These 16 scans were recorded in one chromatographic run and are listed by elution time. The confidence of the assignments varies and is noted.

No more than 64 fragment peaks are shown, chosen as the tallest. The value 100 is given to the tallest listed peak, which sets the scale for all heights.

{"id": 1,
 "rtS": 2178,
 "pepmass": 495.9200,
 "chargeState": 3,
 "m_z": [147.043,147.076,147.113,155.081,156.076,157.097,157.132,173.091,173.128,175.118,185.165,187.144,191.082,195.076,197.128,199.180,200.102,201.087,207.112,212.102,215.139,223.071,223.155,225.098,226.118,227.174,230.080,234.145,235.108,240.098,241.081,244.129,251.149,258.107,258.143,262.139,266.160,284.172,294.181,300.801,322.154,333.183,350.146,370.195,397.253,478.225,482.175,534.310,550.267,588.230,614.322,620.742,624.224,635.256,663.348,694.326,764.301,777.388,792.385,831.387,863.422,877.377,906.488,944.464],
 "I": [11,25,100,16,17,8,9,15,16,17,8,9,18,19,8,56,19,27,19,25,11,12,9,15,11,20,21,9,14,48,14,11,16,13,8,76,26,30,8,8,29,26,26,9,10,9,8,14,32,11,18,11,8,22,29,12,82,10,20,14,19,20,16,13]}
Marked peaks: 147.113 y1, 240.098 b2-H2O, 241.081 b2-NH3, 258.107 b2, 266.160 y2-H2O, 284.172 y2, 397.253 y3, 534.310 y4, 614.322 y10++, 694.326 int(PSHC[Carbamidomethyl]LV), 906.488 y7
Proposed peptide: EQPSHC[Carbamidomethyl]LVHLHK via the M+1 peak
Certainty: 99%
Modified residues: carbamidomethylation on C6 | Bonds covered: 6 of 11 | Organism: Rattus norvegicus | Observed mass: 1484.738 Da (M+1 peak)

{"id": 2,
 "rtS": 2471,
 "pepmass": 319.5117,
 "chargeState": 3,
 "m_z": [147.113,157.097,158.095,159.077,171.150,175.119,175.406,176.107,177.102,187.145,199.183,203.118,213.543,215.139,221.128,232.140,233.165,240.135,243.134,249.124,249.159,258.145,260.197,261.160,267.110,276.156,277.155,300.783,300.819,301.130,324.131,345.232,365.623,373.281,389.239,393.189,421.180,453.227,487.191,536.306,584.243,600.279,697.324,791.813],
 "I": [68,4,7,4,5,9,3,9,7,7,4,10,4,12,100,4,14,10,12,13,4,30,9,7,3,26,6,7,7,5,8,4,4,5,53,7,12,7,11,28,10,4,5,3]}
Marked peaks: 147.113 y1, 187.145 y3++, 260.197 y2, 267.110 b2, 373.281 y3, 393.189 a4, 421.180 b4, 584.243 b5, 697.324 b6
Proposed peptide: EHT[Dehydrated]AYLIK
Certainty: 80%
Alternative assignments: E[Dehydrated]HTAYLIK - 5%
The site of the modification is ambiguous.
Organism: Rattus norvegicus | Observed mass: 955.513 Da

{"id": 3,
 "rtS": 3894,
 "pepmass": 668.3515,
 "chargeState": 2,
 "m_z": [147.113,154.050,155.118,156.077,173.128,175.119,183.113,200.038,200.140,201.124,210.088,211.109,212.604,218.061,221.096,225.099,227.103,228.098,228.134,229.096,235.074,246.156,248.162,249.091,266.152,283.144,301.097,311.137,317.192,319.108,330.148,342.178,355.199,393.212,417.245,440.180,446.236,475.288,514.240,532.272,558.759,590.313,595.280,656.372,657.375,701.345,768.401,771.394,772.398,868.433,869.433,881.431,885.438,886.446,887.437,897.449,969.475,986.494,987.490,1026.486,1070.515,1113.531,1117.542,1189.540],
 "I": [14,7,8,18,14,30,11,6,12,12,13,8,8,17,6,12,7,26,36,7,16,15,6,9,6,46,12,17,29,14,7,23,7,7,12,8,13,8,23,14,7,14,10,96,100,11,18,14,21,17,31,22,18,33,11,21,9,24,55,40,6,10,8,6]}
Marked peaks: 147.113 y1, 200.140 a2, 211.109 b2-NH3, 228.134 b2, 248.162 y2, 342.178 b3, 475.288 y4, 590.313 y5, 701.345 y6-NH3, 881.431 y7, 1070.515 b9-H2O
Proposed peptide: LNNIYQN[Deamidated]NLTK
Certainty: 85%
Modified residues: deamidation on N7 | Bonds covered: 7 of 10 | Organism: Rattus norvegicus | Observed mass: 1334.688 Da

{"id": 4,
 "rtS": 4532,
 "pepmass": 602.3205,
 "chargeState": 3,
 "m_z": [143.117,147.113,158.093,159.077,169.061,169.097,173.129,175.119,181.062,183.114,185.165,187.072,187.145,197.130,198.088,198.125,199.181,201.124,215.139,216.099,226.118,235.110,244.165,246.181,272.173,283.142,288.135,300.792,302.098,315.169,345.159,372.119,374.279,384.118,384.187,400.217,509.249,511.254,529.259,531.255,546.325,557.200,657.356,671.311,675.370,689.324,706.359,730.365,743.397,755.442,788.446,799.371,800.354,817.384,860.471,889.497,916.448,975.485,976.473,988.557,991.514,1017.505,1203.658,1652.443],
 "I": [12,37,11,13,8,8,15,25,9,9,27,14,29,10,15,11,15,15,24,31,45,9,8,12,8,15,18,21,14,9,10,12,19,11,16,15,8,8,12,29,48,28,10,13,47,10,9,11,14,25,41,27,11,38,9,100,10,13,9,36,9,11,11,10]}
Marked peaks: 147.113 y1, 159.077 int(GT), 169.061 int(EG-H2O), 173.129 int(VT-CO), 183.114 int(VT-H2O), 187.072 int(EG), 187.145 int(TL-CO), 197.130 int(TL-H2O), 198.088 int(SQ-H2O), 198.125 a2, 201.124 int(VT), 215.139 int(TL), 216.099 int(SQ), 226.118 b2, 246.181 y2, 283.142 b3, 302.098 int(EGD), 315.169 int(SQV), 374.279 y3, 384.187 b4, 400.217 int(GDKV), 531.255 b5, 546.325 y5, 657.356 y6-H2O, 671.311 b7-H2O, 675.370 y6, 689.324 b7, 788.446 y7, 799.371 b8-H2O, 800.354 b8-NH3, 817.384 b8, 889.497 y8, 916.448 b9, 988.557 y9, 1017.505 b10, 1203.658 y11
Proposed peptide: PQGTFASQVTLEGDKVK
Certainty: 99%
Modified residues: none | Bonds covered: 14 of 16 | Organism: Rattus norvegicus | Observed mass: 1803.940 Da

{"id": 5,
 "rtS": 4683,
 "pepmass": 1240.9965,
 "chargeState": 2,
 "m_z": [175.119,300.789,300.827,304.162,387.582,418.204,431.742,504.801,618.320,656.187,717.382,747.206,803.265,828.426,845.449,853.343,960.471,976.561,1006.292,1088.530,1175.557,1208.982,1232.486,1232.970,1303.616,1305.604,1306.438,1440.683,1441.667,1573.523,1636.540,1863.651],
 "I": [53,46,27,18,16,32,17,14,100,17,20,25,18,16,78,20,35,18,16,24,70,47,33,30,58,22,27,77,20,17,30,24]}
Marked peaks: 175.119 y1, 304.162 y2, 418.204 y3, 618.320 y5, 717.382 y6, 747.206 b6, 828.426 y7-NH3, 845.449 y7, 960.471 y8, 1088.530 y9, 1175.557 y10, 1232.486 precursor-NH3++, 1303.616 y11, 1306.438 b10, 1440.683 y12, 1636.540 b13, 1863.651 b15
Proposed peptide: C[Carbamidomethyl]AEEN[Ammonia-loss]C[Carbamidomethyl]FM[Oxidation]HQSQDQVSLNER
Certainty: 70%
Observed mass: 2479.978 Da

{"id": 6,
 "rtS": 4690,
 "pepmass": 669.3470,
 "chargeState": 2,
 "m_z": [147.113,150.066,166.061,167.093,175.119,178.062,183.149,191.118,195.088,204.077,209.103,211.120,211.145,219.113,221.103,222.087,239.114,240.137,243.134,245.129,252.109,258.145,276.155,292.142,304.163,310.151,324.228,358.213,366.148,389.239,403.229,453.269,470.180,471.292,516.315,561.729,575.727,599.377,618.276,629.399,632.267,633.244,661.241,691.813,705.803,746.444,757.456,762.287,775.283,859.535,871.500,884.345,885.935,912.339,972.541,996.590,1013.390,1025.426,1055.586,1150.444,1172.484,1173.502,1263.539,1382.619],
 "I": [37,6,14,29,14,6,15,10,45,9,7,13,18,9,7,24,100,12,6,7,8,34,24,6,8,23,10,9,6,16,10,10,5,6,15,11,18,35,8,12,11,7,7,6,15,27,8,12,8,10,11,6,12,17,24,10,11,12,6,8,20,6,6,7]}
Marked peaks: 175.119 y1, 191.118 a2, 219.113 b2, 304.163 y2, 366.148 b3, 403.229 y3, 516.315 y4, 629.399 y5, 757.456 y6, 871.500 y7, 972.541 y8, 1055.586 y9-CH4SO
Proposed peptide: FAM[Oxidation]TNQILVER
Certainty: 90%
Modified residues: oxidation on M3 | Bonds covered: 9 of 10 | Organism: Rattus norvegicus | Observed mass: 1336.679 Da

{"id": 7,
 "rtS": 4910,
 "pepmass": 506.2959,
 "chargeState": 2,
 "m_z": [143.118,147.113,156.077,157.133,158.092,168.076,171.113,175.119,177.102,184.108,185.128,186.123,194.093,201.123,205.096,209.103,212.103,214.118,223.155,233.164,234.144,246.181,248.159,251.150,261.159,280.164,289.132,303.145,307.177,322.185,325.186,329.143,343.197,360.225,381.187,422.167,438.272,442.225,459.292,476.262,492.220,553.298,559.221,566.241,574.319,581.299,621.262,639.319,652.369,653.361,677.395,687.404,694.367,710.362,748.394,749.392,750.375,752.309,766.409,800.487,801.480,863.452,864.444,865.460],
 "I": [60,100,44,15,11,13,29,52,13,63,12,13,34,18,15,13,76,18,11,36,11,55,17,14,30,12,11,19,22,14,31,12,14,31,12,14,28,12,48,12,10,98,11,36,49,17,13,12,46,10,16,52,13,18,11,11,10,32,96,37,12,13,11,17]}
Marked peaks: 147.113 y1, 184.108 a2, 186.123 int(VN-CO), 194.093 b2-H2O, 212.103 b2, 214.118 int(VN), 246.181 y2, 307.177 b3-H2O, 325.186 b3, 329.143 int(DVN), 343.197 y3-NH3, 360.225 y3, 438.272 b4, 459.292 y4, 553.298 b5, 574.319 y5, 652.369 b6, 687.404 y6, 748.394 b7-H2O, 766.409 b7, 800.487 y7
Proposed peptide: QT[Dehydrated]ILDVNVK
Certainty: 90%
Modified residues: dehydration on T2 | Bonds covered: 7 of 8 | Organism: Rattus norvegicus | Observed mass: 1010.577 Da

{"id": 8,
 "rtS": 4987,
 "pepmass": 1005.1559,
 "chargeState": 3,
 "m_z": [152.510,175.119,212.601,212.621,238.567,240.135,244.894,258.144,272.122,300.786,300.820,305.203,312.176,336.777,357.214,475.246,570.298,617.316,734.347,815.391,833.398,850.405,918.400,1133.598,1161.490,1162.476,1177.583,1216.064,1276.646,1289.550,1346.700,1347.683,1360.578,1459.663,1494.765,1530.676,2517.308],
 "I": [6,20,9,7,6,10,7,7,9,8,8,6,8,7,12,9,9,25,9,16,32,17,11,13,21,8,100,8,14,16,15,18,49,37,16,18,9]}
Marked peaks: 175.119 y1, 258.144 a3, 272.122 int(N[Deamidated]GV), 312.176 y2, 475.246 y3, 617.316 y5, 850.405 b8, 918.400 y8, 1133.598 b11, 1161.490 y10, 1289.550 y11, 1346.700 b13, 1360.578 y12, 1459.663 y13, 1530.676 y14
Proposed peptide: LN[Deamidated]GVQAHELGLVNHAVAQNEEGDAAYHR
Certainty: 75%
Observed mass: 3012.446 Da

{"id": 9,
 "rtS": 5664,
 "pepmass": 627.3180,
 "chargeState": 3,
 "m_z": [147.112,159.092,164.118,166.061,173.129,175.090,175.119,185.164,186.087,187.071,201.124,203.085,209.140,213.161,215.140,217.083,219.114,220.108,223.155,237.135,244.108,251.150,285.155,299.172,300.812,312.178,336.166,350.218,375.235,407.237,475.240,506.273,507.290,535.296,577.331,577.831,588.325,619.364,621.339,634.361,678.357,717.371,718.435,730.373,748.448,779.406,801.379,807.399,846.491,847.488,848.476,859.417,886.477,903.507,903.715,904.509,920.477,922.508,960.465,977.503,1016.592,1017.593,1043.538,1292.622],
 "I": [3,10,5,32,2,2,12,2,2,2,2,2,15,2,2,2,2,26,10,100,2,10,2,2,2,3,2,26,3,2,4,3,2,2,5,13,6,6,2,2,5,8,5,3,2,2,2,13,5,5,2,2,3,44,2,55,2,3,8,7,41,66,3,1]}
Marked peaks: 159.092 immonium W, 175.119 y1, 312.178 y2, 475.240 y3, 588.325 y4, 621.339 b5, 678.357 b6, 717.371 y5, 779.406 a7, 807.399 b7, 920.477 b8, 960.465 y7, 977.503 b9, 1292.622 b11
Proposed peptide: RISYTGELGWELYHR
Certainty: 90%
Modified residues: none | Bonds covered: 10 of 14 | Organism: Rattus norvegicus | Observed mass: 1878.932 Da

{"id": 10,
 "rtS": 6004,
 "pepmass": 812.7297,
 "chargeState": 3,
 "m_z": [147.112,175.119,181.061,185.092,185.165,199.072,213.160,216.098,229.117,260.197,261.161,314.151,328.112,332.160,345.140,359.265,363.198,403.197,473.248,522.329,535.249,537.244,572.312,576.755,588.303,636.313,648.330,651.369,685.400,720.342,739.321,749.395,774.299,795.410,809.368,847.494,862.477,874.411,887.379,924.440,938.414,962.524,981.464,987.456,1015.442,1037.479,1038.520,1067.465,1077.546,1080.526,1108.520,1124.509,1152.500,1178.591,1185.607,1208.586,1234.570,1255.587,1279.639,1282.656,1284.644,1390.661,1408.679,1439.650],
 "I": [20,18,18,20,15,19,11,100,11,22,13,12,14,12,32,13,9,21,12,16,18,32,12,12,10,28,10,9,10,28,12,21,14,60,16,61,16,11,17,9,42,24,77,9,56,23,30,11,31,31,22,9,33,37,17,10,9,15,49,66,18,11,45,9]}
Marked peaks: 175.119 y1, 576.755 b10++, 774.299 b7, 795.410 y7, 887.379 b8, 1015.442 b9, 1124.509 a10, 1152.500 b10, 1185.607 y11, 1282.656 y12
Proposed peptide: REDDNSGIQHPFGSVPFGYGVR via the M+2 peak
Certainty: 90%
Modified residues: none | Bonds covered: 7 of 21 | Observed mass: 2435.167 Da (M+2 peak)

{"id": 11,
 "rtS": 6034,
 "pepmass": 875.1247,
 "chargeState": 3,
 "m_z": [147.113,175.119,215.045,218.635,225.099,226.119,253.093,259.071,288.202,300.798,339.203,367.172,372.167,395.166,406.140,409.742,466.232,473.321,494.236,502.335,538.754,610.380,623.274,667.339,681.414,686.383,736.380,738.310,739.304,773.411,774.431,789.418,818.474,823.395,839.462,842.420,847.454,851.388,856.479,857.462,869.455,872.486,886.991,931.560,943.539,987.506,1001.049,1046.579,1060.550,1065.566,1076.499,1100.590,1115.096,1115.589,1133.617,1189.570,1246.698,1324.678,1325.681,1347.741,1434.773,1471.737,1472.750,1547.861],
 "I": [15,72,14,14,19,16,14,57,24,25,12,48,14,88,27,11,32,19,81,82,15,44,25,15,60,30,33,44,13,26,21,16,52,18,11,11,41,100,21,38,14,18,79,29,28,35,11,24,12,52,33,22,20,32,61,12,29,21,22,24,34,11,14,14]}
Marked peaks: 175.119 y1, 225.099 int(DH-CO), 226.119 int(PGA), 253.093 int(DH), 288.202 y2, 339.203 int(LPGA), 367.172 a4, 395.166 b4, 409.742 y6++, 473.321 y3, 494.236 b5, 538.754 b11++, 610.380 y4, 623.274 b6, 681.414 y5, 738.310 b7, 774.431 y13++, 789.418 y21+++, 818.474 y6, 823.395 a8, 851.388 b8, 869.455 precursor-NH3+++, 886.991 y16++, 931.560 y7, 943.539 y17++, 1001.049 y18++, 1046.579 y8, 1065.566 y19++, 1076.499 b11, 1115.096 y20++, 1115.589 y9-H2O, 1133.617 y9, 1189.570 b12, 1246.698 y10, 1347.741 y11, 1434.773 y12, 1472.750 b15-H2O, 1547.861 y13
Proposed peptide: AADHVEDLPGALSTLSDLHAHK[Carbamidomethyl]LR
Certainty: 75%
Alternative assignments: AADHVEDLPGALSTLSDLHAH[Carbamidomethyl]KLR - 15%
The site of the modification is ambiguous.
Observed mass: 2622.352 Da

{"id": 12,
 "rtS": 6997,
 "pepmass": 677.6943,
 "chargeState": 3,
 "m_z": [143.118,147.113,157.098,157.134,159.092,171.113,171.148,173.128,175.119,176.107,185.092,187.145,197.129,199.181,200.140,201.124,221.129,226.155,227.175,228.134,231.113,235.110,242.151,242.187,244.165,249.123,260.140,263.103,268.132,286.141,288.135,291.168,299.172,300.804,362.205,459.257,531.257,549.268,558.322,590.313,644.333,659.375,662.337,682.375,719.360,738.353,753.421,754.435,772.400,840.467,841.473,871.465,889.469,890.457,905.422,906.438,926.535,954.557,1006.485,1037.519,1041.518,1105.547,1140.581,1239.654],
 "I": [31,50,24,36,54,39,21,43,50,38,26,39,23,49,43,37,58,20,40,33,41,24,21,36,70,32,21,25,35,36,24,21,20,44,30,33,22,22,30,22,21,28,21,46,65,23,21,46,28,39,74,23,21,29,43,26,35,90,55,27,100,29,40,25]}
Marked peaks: 147.113 y1, 159.092 immonium W, 242.187 b2, 291.168 y3, 362.205 y4, 590.313 y6, 682.375 b6, 719.360 y7, 905.422 y8, 1006.485 y9, 1105.547 y10
Proposed peptide: KLPTNQLQ[Deamidated]VTWEDLASGK via the M+2 peak
Certainty: 60%
Alternative assignments: KLPTN[Deamidated]QLQVTWEDLASGK via the M+2 peak - 15%; KLPTNQLQVTWEDLASGK via the M+3 peak - 10%
The extra dalton could be deamidation or an isotope peak.
Organism: Rattus norvegicus | Observed mass: 2030.061 Da (M+2 peak)

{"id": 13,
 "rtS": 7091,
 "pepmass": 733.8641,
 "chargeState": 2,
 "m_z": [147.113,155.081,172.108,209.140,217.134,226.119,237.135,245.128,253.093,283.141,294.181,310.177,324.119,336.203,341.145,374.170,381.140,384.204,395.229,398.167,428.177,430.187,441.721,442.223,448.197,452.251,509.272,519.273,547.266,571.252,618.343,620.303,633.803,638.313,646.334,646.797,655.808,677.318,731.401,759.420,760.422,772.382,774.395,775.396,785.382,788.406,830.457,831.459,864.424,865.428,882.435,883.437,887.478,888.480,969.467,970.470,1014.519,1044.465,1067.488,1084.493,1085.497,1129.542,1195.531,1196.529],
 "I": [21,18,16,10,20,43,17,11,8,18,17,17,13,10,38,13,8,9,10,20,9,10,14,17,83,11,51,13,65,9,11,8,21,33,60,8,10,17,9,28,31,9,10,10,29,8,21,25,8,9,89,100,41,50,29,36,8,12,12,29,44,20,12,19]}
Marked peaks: 147.113 y1, 310.177 y2, 633.803 y10++, 677.318 y11++, 772.382 y6, 1014.519 y8, 1044.465 b9, 1129.542 y9
Proposed peptide: ISHDELFSDIYK
Certainty: 90%
Modified residues: none | Bonds covered: 8 of 11 | Observed mass: 1465.714 Da

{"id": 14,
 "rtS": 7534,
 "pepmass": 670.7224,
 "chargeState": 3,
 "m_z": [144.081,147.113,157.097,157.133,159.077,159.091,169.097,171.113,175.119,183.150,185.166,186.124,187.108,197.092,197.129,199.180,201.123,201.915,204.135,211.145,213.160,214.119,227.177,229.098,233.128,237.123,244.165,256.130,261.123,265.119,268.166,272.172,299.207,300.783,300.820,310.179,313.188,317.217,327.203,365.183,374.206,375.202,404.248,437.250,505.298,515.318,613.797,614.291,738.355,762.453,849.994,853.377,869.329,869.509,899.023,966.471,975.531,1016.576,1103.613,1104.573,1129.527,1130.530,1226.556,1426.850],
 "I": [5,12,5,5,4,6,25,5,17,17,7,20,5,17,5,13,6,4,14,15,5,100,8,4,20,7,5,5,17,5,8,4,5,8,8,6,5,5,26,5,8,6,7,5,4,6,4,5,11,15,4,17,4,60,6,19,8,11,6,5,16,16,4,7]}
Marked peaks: 147.113 y1, 186.124 a2, 187.108 y2-NH3, 197.092 b2-NH3, 204.135 y2, 214.119 b2, 299.207 y3-H2O, 313.188 b3, 317.217 y3, 404.248 y4, 505.298 y5, 762.453 y14++, 899.023 y17++, 975.531 y9, 1103.613 y10, 1426.850 y13
Proposed peptide: VNVSSPPLLKDELLTSLGK
Certainty: 99%
Modified residues: none | Bonds covered: 11 of 18 | Organism: Rattus norvegicus | Observed mass: 2009.145 Da

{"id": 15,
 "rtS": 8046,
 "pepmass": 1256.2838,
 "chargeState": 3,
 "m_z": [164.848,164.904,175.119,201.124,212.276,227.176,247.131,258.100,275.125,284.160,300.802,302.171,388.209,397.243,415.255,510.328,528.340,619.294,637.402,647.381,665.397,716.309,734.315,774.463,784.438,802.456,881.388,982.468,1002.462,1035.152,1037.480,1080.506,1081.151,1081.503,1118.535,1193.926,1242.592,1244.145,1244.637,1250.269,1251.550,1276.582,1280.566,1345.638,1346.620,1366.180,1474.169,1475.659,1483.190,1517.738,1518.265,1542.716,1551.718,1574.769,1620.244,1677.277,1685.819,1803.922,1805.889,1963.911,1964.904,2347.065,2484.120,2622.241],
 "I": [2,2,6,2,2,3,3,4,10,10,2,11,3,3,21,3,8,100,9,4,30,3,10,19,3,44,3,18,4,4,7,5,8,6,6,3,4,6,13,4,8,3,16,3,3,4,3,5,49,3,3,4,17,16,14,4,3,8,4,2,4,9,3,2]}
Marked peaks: 175.119 y1, 227.176 int(LL), 247.131 int(HH-CO), 275.125 int(HH), 284.160 b3-H2O, 302.171 b3, 388.209 int(IHH), 397.243 b4-H2O, 415.255 b4, 510.328 b5-H2O, 528.340 b5, 619.294 y6, 637.402 a6, 647.381 b6-H2O, 665.397 b6, 716.309 y7-H2O, 734.315 y7, 774.463 a7, 784.438 b7-H2O, 802.456 b7, 881.388 y8, 982.468 y18++, 1037.480 y10, 1244.145 b21++, 1244.637 b11-NH3, 1250.269 precursor-H2O+++, 1280.566 y12, 1474.169 y26-H2O++, 1483.190 y26++, 1542.716 y27-H2O++, 1551.718 y27++, 1574.769 b27++, 1620.244 y28++, 1803.922 b15, 1963.911 y18, 1964.904 y18 13C
Proposed peptide: STLLIHHPQYAWLQDLGLREDNEGVFN[Deamidated]GSWGGR
Certainty: 90%
Modified residues: deamidation on N27 | Bonds covered: 12 of 32 | Organism: Rattus norvegicus | Observed mass: 3765.830 Da

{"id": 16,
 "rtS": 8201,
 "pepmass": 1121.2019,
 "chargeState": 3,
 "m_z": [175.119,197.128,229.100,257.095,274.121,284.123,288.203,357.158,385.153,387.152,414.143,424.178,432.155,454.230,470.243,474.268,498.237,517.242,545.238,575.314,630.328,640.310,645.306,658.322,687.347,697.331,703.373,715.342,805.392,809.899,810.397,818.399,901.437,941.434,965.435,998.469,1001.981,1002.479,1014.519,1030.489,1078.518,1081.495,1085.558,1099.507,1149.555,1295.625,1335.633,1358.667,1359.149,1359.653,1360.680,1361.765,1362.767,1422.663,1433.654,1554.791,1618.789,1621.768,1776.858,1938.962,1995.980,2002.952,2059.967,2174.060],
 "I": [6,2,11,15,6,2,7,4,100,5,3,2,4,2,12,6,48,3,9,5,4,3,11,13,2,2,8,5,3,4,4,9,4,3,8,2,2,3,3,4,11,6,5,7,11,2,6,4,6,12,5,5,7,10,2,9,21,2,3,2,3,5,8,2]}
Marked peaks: 175.119 y1, 197.128 int(PV), 229.100 a2, 257.095 b2, 274.121 int(C[Carbamidomethyl]L), 284.123 int(GPE), 288.203 y2, 357.158 a3, 385.153 b3, 432.155 int(PSSC[Carbamidomethyl]), 470.243 a4, 474.268 y4, 498.237 b4, 545.238 int(PSSC[Carbamidomethyl]L), 575.314 y5, 645.306 b5, 658.322 int(PSSC[Carbamidomethyl]LL), 703.373 y6, 809.899 y14++, 810.397 y14++ 13C, 818.399 y7, 901.437 y8-CH4SO, 965.435 y8, 1001.981 y18++, 1002.479 y18++ 13C, 1014.519 y9-CH4SO, 1030.489 y19++, 1078.518 y9, 1085.558 y10-CH4SO, 1149.555 y10, 1335.633 y11, 1358.667 y12-CH4SO, 1359.149 y25++, 1359.653 b12, 1422.663 y12, 1554.791 y14-CH4SO, 1618.789 y14, 1776.858 y16, 1938.962 y18-CH4SO, 1995.980 y19-CH4SO, 2002.952 y18, 2059.967 y19
Proposed peptide: C[Pyro-carbamidomethyl]IQIFPSSC[Carbamidomethyl]LLGPEGTPVSWALM[Oxidation]DQTGEIR
Certainty: 75%
Observed mass: 3360.584 Da

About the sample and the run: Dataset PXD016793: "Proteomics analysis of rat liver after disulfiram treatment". This one is from Rattus norvegicus. Sample conditions: strain: Sprague-Dawley; material: liver; treatment: disulfiram; dose: 100 mg/kg body weight; medium: standard diet; time: 12 weeks. The digest was prepared with trypsin. Run on Q Exactive, fragmented with HCD.